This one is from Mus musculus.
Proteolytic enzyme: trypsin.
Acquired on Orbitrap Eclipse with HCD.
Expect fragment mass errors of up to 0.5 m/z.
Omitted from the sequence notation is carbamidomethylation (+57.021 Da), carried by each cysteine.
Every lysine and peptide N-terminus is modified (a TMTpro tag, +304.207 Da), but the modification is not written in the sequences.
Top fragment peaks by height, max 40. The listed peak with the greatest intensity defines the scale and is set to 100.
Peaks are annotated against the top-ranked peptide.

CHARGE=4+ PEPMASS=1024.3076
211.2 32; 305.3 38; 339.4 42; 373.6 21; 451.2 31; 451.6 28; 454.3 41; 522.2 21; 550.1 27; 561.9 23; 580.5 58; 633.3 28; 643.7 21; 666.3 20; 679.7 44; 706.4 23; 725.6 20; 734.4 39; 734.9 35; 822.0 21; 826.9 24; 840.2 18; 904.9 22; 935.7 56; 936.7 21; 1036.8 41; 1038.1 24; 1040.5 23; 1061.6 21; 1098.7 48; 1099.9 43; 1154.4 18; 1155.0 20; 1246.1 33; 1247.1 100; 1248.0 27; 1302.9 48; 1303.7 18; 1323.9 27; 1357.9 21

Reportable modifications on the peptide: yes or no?
Yes: oxidation on M9.

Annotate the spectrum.
y1 +K (451.6), y2 +E (580.5), y3 +V (679.7), y4 +F (826.9), y6 +PL (1036.8), y8 +PI (1247.1), y9^2+ +K (840.2), y10^2+ +E (904.9), y13^2+ +VTA (1040.5), y15^2+ +DL (1154.4), b3 +NWE (734.4), b5 +SN (935.7), b6 +Y (1098.7), b6^2+ (550.1), b8 +FG (1302.9), b9^2+ +M(ox) (725.6), b5 isotope (936.7), y8 isotope (1248.0), b8 isotope (1303.7)

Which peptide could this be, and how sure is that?
NWESNYFGM(ox)PLQDLVTAEKPIPLFVEK (confidence 99%)

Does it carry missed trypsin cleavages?
There are none.

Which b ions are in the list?
b3, b5, b6, b8 and b9.